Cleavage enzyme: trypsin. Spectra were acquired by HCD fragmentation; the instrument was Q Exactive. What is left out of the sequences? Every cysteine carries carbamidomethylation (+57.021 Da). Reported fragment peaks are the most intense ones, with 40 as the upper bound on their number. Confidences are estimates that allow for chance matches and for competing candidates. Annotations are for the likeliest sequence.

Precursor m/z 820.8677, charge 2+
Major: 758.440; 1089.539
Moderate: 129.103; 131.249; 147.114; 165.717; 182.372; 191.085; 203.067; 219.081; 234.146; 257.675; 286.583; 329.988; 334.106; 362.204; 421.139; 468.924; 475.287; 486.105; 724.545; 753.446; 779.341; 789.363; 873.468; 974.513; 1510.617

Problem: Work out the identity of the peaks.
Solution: {"129.10": "y1-H2O", "147.11": "y1", "191.09": "a2", "203.07": "internal SD", "219.08": "b2", "234.15": "y2", "334.11": "b3", "362.20": "y4", "421.14": "b4", "475.29": "y5", "758.44": "y8", "873.47": "y9", "974.51": "y10", "1089.54": "y11"}

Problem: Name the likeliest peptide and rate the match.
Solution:
- MSDSMDTDPSVLGASK (99%)

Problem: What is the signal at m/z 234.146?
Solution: The signal at m/z 234.146 corresponds to y2, namely the last 2 residues (SK), charge 1+.